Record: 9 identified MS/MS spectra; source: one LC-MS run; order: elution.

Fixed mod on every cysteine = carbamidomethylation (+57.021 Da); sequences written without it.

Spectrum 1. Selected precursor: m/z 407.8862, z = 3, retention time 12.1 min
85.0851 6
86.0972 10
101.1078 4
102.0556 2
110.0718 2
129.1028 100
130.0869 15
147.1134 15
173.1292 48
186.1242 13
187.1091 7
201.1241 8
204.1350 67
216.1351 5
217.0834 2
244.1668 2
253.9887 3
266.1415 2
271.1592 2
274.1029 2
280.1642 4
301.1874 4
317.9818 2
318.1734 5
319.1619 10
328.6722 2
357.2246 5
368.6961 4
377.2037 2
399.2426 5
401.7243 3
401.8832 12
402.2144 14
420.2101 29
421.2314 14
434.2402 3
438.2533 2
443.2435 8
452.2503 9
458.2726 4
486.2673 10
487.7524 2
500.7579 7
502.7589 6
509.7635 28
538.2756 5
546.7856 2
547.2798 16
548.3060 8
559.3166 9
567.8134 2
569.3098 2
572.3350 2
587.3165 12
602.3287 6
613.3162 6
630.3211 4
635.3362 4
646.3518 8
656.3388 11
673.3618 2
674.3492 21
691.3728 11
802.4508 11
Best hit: SLRETSKTDGK
Confidence: 0.99
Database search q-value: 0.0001; Measured neutral mass: 1220.637 Da; Residues the ladder does not order: none
Assigned peaks: y1-H2O at 129.10; y2 at 204.14; a2 at 173.13; y4 at 420.21; b9 2+ at 509.76; b6 at 674.35; y1-NH3 at 130.09; y1 at 147.11; p-NH3 3+ at 402.21; y2-H2O at 186.12; b5 at 587.32; p-H2O 3+ at 401.88; b7 at 802.45; b6-H2O at 656.34; y3 at 319.16; b4 at 486.27; imm(L/I) at 86.10; b8 2+ at 452.25; a6 at 646.35; b2 at 201.12; b8-H2O 2+ at 443.24; y5 at 548.31; y2-NH3 at 187.11; b9-H2O 2+ at 500.76; y9-NH3 2+ at 502.76; b10 2+ at 538.28; y6 2+ at 318.17; b3 at 357.22; internal SK at 216.14; imm(K) at 101.11; y7 2+ at 368.70; y6 at 635.34; a4 at 458.27; b7 2+ at 401.72; b6-H2O 2+ at 328.67; imm(E) at 102.06; internal TD at 217.08; internal TDG at 274.10; b5-H2O at 569.31; y10 2+ at 567.81; y5-NH3 2+ at 266.14

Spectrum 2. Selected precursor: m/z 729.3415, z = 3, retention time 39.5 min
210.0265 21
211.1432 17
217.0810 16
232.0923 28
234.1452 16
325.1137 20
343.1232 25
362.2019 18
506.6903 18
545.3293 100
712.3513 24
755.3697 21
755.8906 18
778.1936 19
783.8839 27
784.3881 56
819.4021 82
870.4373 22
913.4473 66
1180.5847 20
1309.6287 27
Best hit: SGSESTAGSIETNTGSKTEAGSK
Confidence: 0.90
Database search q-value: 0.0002; Measured neutral mass: 2185.003 Da; Residues the ladder does not order: S1-S3, S5-T6, S9-I10, T12-E19, A20-G21, S22-K23
Assigned peaks: y17 2+ at 819.40; y19 2+ at 913.45; b3 at 232.09; y16 2+ at 783.88; y13 at 1309.63; b4-H2O at 343.12; y15 2+ at 755.37; y12 at 1180.58; y4 at 362.20; internal SE at 217.08; y2 at 234.15

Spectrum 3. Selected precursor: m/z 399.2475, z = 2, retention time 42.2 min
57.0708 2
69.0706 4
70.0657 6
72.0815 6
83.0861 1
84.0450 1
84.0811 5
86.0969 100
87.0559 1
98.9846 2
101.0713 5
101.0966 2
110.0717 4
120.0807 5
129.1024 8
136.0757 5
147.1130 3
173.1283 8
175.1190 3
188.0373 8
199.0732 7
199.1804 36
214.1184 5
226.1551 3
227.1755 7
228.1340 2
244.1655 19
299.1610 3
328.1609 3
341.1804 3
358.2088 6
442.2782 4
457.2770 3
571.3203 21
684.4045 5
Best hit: IINVNPK
Confidence: 0.99
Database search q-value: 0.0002; Measured neutral mass: 796.480 Da; Residues the ladder does not order: none
Assigned peaks: imm(L/I) at 86.10; a2 at 199.18; y5 at 571.32; y2 at 244.17; y1-H2O at 129.10; b2 at 227.18; y3 at 358.21; imm(P) at 70.07; imm(V) at 72.08; imm(K-NH3) at 84.08; internal NV at 214.12; y6 at 684.40; y3-NH3 at 341.18; internal NVN at 328.16; y1 at 147.11; y2-H2O at 226.16; y4 at 457.28; internal IN at 228.13; imm(N) at 87.06

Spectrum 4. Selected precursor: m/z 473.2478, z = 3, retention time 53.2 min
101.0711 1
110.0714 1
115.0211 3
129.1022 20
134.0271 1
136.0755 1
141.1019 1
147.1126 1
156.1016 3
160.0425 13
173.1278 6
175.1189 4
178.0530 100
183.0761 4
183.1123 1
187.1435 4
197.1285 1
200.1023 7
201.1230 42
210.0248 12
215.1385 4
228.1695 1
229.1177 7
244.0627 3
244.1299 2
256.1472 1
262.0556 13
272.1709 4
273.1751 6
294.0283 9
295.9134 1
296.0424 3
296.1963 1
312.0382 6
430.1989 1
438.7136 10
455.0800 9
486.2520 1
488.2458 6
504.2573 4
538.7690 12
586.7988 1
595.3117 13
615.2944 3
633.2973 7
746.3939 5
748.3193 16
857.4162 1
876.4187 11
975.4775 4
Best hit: DIITVKDEQNSR
Confidence: 0.99
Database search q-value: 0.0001; Measured neutral mass: 1416.722 Da; Residues the ladder does not order: D1-I2, Q9-S11
Assigned peaks: a2 at 201.12; y6 at 748.32; y10 2+ at 595.31; y9 2+ at 538.77; y7 at 876.42; y7 2+ at 438.71; y5 at 633.30; b2 at 229.12; y8 2+ at 488.25; y1 at 175.12; y8 at 975.48; y4 at 504.26; y5-H2O at 615.29; y10-NH3 2+ at 586.80; y7-NH3 2+ at 430.20; imm(Q) at 101.07

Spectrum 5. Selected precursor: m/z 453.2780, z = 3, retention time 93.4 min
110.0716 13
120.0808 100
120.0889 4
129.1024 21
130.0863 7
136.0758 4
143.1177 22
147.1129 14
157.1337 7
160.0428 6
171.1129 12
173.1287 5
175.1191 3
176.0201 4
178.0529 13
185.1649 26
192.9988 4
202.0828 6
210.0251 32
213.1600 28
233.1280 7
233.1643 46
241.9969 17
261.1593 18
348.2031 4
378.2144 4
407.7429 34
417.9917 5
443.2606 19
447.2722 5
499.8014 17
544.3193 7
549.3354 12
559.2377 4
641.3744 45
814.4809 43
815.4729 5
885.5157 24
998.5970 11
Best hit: FLVLAPTRELAK
Confidence: 0.90
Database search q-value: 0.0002; Measured neutral mass: 1356.812 Da; Residues the ladder does not order: F1-L2, P6-A11
Assigned peaks: imm(F) at 120.08; a2 at 233.16; y7 at 814.48; y7 2+ at 407.74; internal LV at 213.16; internal LV-CO at 185.16; y8 at 885.52; y1-H2O at 129.10; y8 2+ at 443.26; b2 at 261.16; y9 2+ at 499.80; y1 at 147.11; y10 2+ at 549.34; y9 at 998.60; y1-NH3 at 130.09; p-H2O 3+ at 447.27

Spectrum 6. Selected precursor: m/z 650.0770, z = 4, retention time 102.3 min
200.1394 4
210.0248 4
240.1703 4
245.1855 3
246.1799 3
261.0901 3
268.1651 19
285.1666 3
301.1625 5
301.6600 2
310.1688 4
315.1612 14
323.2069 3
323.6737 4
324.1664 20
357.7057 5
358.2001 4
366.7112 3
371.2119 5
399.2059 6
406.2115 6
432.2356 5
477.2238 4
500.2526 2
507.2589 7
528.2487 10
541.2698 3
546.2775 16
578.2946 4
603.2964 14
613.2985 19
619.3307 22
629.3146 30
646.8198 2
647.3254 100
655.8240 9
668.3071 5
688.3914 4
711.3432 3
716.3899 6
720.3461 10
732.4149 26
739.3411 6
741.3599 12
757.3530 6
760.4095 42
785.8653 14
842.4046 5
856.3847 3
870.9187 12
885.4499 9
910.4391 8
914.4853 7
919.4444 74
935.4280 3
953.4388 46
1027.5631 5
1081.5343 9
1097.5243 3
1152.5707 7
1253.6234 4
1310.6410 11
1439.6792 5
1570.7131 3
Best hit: RQFNTIPGLMEGTAKPDYATCVK
Confidence: 0.99
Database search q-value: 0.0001; Measured neutral mass: 2596.279 Da; Residues the ladder does not order: R1-Q2, V22-K23
Assigned peaks: b5 at 647.33; y17 2+ at 919.44; y8 at 953.44; b6 at 760.41; b5-H2O at 629.31; a6 at 732.41; a5 at 619.33; b5 2+ at 324.17; internal IPG at 268.17; y17 3+ at 613.30; b4 at 546.28; b5-H2O 2+ at 315.16; y14 2+ at 785.87; y16 2+ at 870.92; y6 at 741.36; y12 at 1310.64; y13 2+ at 720.35; internal PGLME at 528.25; y12 2+ at 655.82; y9 at 1081.53; y17-H2O 2+ at 910.44; b8 at 914.49; y4 at 507.26; y10 at 1152.57; y3 at 406.21; internal PGLM at 399.21; b3 at 432.24; y13 at 1439.68; b9 at 1027.56; y15 2+ at 842.40; y5 at 578.29; y11 at 1253.62; y8 2+ at 477.22; internal AK at 200.14; y13-H2O 2+ at 711.34; y2 at 246.18; y7 at 856.38; b2 at 285.17; internal ME at 261.09; y8-H2O at 935.43; y14 at 1570.71; y9 2+ at 541.27; y12-H2O 2+ at 646.82

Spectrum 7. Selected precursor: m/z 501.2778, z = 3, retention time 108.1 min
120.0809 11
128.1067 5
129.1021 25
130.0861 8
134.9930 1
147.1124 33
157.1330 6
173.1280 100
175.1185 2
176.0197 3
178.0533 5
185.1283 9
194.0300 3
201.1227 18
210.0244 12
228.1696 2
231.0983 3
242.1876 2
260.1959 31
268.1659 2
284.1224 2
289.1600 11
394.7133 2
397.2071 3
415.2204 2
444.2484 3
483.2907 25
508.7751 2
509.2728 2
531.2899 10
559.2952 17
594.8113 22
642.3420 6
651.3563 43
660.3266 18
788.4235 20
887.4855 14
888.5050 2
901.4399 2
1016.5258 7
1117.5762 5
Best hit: SILATEVKELENR
Confidence: 0.99
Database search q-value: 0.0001; Measured neutral mass: 1500.812 Da; Residues the ladder does not order: S1-I2, L10-E11
Assigned peaks: a2 at 173.13; y11 2+ at 651.36; y10 2+ at 594.81; y6 at 788.42; y5 at 660.33; b2 at 201.12; y9 2+ at 559.30; y7 at 887.49; y2 at 289.16; y4 at 531.29; internal LA at 185.13; y8 at 1016.53; y11-H2O 2+ at 642.34; internal LA-CO at 157.13; y9 at 1117.58; y7 2+ at 444.25; internal TE at 231.10; y1 at 175.12; y8 2+ iso1 at 509.27; y6 2+ at 394.71; y8 2+ at 508.78; internal VK at 228.17

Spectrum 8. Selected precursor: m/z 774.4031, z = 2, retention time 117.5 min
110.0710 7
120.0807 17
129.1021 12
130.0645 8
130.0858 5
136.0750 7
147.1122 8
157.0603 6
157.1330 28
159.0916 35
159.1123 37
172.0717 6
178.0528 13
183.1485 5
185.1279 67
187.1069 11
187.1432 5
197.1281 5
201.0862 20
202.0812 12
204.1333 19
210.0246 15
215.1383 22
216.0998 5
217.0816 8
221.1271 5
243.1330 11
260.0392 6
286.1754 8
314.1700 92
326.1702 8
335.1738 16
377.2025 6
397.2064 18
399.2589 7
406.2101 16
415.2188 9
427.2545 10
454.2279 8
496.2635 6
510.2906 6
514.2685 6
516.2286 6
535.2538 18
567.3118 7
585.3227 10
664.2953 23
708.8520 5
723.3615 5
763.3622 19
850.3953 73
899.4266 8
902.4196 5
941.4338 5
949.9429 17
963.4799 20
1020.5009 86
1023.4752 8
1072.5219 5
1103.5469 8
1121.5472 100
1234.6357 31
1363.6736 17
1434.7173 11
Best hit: IAELTGLSVEEAMGK
Confidence: 0.99
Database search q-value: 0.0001; Measured neutral mass: 1546.792 Da; Residues the ladder does not order: none
Assigned peaks: y11 at 1121.55; b3 at 314.17; y10 at 1020.50; y8 at 850.40; b2 at 185.13; y12 at 1234.64; a2 at 157.13; y6 at 664.30; internal LT at 215.14; internal AE at 201.09; y9 at 963.48; y7 at 763.36; y2 at 204.13; y5 at 535.25; y13 at 1363.67; y3 at 335.17; y4 at 406.21; y1-H2O at 129.10; y2-NH3 at 187.11; internal EL at 243.13; y14 at 1434.72; b6 at 585.32; b4 at 427.25; internal AELT at 415.22; a3 at 286.18; y11-H2O at 1103.55; y1 at 147.11; b6-H2O at 567.31; a4 at 399.26; b5-H2O at 510.29; y1-NH3 at 130.09; internal LT-H2O at 197.13; y14-H2O 2+ at 708.85; internal LT-CO at 187.14

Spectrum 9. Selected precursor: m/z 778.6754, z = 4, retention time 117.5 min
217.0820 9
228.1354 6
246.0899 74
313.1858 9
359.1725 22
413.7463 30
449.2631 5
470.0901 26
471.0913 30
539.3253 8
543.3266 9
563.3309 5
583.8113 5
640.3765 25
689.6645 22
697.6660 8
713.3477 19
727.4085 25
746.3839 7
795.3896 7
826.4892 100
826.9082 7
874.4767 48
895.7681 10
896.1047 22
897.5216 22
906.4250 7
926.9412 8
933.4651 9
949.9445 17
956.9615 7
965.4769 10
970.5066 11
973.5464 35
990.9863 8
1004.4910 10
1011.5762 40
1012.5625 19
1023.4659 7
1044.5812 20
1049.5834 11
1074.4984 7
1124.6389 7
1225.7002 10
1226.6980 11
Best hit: MNIASSSLPIPHNPTNVITLNAPAANGIKR
Confidence: 0.90
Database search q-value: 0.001; Measured neutral mass: 3110.672 Da; Residues the ladder does not order: M1-N2, A4-I10, P11-I18, P23-R30
Assigned peaks: y8 at 826.49; b2 at 246.09; y10 at 1011.58; y8 2+ at 413.75; b3 at 359.17; y9 at 897.52; y20 2+ at 1049.58; y12 iso1 at 1226.70; y12 at 1225.70; y11 at 1124.64; y9 2+ at 449.26

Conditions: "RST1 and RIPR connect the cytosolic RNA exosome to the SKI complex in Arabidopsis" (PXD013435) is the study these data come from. Taxonomy: Arabidopsis thaliana. Conditions of this sample: strain: Col-0; material: flower buds. The proteins had been digested by trypsin. Source instrument: Q Exactive.